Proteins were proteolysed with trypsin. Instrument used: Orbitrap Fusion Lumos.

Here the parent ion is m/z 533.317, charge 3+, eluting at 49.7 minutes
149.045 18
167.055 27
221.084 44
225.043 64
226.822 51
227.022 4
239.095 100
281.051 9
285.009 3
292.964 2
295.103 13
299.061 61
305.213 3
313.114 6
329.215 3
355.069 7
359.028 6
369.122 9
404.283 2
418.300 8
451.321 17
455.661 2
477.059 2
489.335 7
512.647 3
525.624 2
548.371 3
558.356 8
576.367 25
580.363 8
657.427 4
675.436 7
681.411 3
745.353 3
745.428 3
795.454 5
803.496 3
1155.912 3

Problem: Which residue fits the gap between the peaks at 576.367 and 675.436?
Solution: The gap amounts to 99.069; the matching residue is valine (V) at residue mass 99.068.

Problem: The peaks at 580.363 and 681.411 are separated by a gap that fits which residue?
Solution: The spacing of 101.048 matches threonine (T), whose residue mass is 101.048.

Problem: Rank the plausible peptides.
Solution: (tmtpro)-IASVQNTQ(deam)K(tmtpro) (confidence 99%)

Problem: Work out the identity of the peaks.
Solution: y1 = 451.321 | y2 = 580.363 | y3 = 681.411 | y4 = 795.454 | b1 = 418.300 | b2 = 489.335 | b3 = 576.367 | b4 = 675.436 | b5 = 803.496 | b3-H2O = 558.356 | b4-H2O = 657.427 | a3 = 548.371 | whole tag = 305.213

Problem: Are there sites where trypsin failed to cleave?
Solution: There are none.

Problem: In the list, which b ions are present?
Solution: b1, b2, b3, b4 and b5.